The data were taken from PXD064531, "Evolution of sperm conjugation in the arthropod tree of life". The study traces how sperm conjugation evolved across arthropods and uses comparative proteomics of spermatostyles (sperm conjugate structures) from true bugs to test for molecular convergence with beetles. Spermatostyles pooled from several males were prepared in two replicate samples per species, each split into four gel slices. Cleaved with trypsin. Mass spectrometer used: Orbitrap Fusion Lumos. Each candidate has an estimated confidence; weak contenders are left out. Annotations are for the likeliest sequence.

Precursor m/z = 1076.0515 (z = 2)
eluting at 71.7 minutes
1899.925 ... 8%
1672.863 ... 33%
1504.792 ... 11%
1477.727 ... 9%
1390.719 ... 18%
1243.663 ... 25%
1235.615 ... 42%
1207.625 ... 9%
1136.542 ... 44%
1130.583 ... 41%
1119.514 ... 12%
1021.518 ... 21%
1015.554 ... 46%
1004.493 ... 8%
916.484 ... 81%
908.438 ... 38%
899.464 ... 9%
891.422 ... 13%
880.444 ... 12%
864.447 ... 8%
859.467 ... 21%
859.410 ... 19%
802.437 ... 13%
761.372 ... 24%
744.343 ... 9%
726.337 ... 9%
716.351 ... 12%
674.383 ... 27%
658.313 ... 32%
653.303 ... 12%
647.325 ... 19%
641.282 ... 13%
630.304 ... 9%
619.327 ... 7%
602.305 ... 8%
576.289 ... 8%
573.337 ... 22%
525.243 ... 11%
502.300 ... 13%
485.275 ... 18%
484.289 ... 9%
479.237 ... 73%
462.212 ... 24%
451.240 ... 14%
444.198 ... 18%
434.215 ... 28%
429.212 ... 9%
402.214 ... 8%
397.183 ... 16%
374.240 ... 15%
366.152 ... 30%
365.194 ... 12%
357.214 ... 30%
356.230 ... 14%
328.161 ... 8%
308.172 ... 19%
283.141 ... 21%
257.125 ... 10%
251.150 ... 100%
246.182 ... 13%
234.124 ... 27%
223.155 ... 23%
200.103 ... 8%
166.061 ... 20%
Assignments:
200.103: int. AQ
223.155: a2
246.182: y2
251.150: b2
257.125: int. QQ
283.141: int. NPA
308.172: b3
328.161: int. AQQ
356.230: y3-H2O
357.214: y3-NH3
365.194: b4
366.152: int. HGGN
374.240: y3
397.183: int. NPAN
429.212: int. TAQQ
451.240: a5
462.212: b5-NH3
479.237: b5
484.289: y4-H2O
485.275: y4-NH3
502.300: y4
573.337: y5
576.289: b6
619.327: a7
630.304: b7-NH3
647.325: b7
674.383: y6
744.343: b8-NH3
761.372: b8
802.437: y8
859.467: y9
880.444: a9
891.422: b9-NH3
899.464: y10-NH3
908.438: b9
916.484: y10
1004.493: b10-NH3
1015.554: y11
1021.518: b10
1119.514: b11-NH3
1130.583: y12
1136.542: b11
1207.625: a12
1235.615: b12
1243.663: y13
1390.719: y14
1477.727: b16
1504.792: y15
1672.863: y17
Candidates:
* LHGGNPANFLDVGGGATAQQVK [99%]
PTMs: none; Elemental formula: C93H147N29O30; Precursor mass error: +0.7 ppm; Explained intensity: 83%; Bond coverage: 18 of 21; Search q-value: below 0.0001; Precursor neutral mass: 2150.088 Da